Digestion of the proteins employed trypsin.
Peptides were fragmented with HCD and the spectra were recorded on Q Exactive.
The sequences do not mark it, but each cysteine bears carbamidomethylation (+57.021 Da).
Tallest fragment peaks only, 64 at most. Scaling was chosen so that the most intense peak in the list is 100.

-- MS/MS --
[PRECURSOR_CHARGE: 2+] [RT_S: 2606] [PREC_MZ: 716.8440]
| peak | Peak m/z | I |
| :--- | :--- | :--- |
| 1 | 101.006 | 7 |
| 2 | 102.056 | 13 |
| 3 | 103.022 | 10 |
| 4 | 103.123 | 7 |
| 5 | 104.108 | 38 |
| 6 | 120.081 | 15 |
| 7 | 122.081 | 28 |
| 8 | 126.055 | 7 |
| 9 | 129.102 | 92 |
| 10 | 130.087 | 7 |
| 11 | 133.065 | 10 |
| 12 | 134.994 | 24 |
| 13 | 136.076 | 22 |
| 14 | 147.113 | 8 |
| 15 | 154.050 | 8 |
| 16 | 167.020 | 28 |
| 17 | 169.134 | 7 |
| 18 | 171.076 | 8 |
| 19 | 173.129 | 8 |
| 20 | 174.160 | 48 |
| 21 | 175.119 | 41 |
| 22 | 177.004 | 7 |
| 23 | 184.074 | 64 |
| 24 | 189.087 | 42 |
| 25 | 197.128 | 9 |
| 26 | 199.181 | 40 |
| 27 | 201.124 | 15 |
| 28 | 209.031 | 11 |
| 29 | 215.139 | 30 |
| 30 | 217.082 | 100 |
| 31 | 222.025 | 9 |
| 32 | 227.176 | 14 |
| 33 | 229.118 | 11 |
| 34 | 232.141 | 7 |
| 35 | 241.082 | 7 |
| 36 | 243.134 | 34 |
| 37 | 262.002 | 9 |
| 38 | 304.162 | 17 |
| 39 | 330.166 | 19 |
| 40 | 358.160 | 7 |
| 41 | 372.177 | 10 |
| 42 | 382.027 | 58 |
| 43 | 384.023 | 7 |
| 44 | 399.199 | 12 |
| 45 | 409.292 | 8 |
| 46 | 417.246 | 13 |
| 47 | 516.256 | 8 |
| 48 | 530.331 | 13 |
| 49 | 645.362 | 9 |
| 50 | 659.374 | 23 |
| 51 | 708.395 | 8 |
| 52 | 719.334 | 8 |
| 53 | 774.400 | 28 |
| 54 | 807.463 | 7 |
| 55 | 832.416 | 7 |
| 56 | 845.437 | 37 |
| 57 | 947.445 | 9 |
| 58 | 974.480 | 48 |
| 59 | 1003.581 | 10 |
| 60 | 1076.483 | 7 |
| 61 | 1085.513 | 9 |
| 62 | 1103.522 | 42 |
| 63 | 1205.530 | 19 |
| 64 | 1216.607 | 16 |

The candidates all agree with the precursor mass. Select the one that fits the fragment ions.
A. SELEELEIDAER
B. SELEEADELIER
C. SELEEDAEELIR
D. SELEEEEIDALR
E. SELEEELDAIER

SELEEADELIER, labeled B.

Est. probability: 0.99
Marked peaks:
ion	m/z
imm. E	102.056
y1	175.119
a2	189.087
b2	217.082
y2	304.162
b3	330.166
internal DEL	358.160
internal ELE	372.177
y3	417.246
y4	530.331
y5	659.374
y6	774.400
y7	845.437
y8	974.480
y9-H2O	1085.513
y9	1103.522
y10	1216.607
Probably mixed in: LIEEDLEQTEGR/2 at m/z 716.35, with b2 227.176, y2 232.141, y6 719.334, y7 832.416, y8 947.445, y9 1076.483, y10 1205.530